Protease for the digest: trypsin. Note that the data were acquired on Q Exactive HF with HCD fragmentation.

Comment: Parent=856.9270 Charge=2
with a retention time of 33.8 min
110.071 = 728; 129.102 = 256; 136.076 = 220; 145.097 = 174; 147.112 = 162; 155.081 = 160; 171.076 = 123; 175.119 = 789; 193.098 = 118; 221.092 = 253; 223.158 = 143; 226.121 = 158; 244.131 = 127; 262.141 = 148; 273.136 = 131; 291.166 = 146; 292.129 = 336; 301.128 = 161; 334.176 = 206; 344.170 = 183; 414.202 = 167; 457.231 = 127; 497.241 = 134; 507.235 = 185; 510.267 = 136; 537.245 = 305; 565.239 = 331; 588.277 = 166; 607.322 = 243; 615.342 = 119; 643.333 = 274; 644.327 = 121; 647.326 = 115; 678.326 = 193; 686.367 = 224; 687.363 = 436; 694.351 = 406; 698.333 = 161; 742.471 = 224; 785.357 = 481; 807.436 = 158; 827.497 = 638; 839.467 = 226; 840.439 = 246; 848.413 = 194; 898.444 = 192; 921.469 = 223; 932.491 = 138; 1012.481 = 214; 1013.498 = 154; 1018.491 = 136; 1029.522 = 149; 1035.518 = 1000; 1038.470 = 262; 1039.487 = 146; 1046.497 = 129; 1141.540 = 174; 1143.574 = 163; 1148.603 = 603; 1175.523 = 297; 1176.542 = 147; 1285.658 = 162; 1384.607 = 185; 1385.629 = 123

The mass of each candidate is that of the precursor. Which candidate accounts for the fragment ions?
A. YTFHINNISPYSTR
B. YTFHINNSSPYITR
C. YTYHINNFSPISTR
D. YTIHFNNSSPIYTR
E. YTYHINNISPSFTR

E, peptide YTYHINNISPSFTR. Match counts for b and y ions: 1 for A, 1 for B, 9 for C, 1 for D and 12 for E.

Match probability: 99%
Ion assignments:
- Imm-H, 110.07
- Imm-Y, 136.08
- y1, 175.12
- y4, 510.27
- a4, 537.25
- b4, 565.24
- y5, 607.32
- y11 2+, 643.33
- b5, 678.33
- y6, 694.35
- y7, 807.44
- parent-NH3 2+, 848.41
- y8, 921.47
- y9-NH3, 1018.49
- y9, 1035.52
- y10, 1148.60
- y11, 1285.66